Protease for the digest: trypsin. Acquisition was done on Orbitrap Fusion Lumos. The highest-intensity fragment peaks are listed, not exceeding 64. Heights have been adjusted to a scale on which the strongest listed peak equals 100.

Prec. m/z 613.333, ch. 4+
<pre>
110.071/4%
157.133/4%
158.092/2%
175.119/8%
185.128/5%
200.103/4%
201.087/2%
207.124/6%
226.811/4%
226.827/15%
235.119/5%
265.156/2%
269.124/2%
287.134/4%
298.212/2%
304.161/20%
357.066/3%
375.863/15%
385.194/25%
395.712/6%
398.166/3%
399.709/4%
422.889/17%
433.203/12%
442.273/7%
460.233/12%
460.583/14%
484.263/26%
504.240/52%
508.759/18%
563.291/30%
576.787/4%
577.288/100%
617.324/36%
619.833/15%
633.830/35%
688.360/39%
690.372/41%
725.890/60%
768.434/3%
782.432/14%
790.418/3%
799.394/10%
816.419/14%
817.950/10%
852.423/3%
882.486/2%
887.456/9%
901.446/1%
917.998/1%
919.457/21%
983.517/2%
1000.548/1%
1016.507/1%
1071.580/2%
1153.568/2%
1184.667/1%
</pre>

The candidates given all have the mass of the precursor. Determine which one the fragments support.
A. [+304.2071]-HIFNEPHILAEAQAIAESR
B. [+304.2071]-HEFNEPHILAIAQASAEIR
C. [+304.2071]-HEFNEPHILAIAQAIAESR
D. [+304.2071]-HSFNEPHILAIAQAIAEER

[+304.2071]-HSFNEPHILAIAQAIAEER, option D. The counts of b and y ions that match are 2 for A, 2 for B, 2 for C and 30 for D.

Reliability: confident
Labelled peaks: 175.12 = y1, 304.16 = y2, 433.20 = y3, 504.24 = y4, 617.32 = y5, 688.36 = y6, 816.42 = y7, 887.46 = y8, 1000.55 = y9, 1071.58 = y10, 1184.67 = y11, 442.27 = b1, 265.16 = b2 2+, 790.42 = b4, 395.71 = b4 2+, 919.46 = b5, 460.23 = b5 2+, 1016.51 = b6, 508.76 = b6 2+, 1153.57 = b7, 577.29 = b7 2+, 385.19 = b7 3+, 633.83 = b8 2+, 422.89 = b8 3+, 690.37 = b9 2+, 460.58 = b9 3+, 725.89 = b10 2+, 484.26 = b10 3+, 782.43 = b11 2+, 817.95 = b12 2+, 158.09 = y1-NH3, 287.13 = y2-NH3, 799.39 = y7-NH3, 399.71 = y7-H2O 2+, 983.52 = y9-NH3, 901.45 = b5-H2O, 157.13 = int LA-CO, 185.13 = int LA, 200.10 = int AQ, 201.09 = int AE, 207.12 = int PH-CO, 235.12 = int PH, 298.21 = int ILA, 110.07 = imm(H)